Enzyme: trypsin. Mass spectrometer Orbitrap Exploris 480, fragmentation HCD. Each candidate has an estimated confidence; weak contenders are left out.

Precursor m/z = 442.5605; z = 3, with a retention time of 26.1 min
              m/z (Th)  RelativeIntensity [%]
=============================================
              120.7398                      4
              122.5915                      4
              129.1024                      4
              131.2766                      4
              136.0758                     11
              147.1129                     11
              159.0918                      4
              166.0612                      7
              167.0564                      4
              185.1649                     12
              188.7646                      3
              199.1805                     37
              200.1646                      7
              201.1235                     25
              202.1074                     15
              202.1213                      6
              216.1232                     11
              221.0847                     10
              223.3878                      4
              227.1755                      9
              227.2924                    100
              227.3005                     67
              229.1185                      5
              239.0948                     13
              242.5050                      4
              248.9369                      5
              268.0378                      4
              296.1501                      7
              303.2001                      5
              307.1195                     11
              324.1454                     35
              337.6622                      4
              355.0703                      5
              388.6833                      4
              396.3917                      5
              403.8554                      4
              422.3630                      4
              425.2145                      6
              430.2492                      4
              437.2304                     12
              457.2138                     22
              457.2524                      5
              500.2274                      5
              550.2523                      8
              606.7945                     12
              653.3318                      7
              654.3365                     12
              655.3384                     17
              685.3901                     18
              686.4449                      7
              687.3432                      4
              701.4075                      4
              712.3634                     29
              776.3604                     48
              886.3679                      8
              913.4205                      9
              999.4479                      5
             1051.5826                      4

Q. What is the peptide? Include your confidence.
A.
1) LLWHPVM[+15.9949]NGDK (prob. 99%)

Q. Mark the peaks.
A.
ion	m/z
y7	776.3604
a2	199.1805
y7-CH4SO	712.3634
y8²⁺	457.2138
internal LWH	437.2304
y10²⁺	606.7945
y1	147.1129
b2	227.1755
y8	913.4205
y9²⁺	550.2523
y8-CH4SO²⁺	425.2145
y1-H2O	129.1024
Imm-W	159.0918
y7²⁺	388.6833

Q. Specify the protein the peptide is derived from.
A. Myoferlin (MYOF, Q9NZM1), residues 1248 to 1258.

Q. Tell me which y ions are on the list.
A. y1, y7, y8, y9 and y10.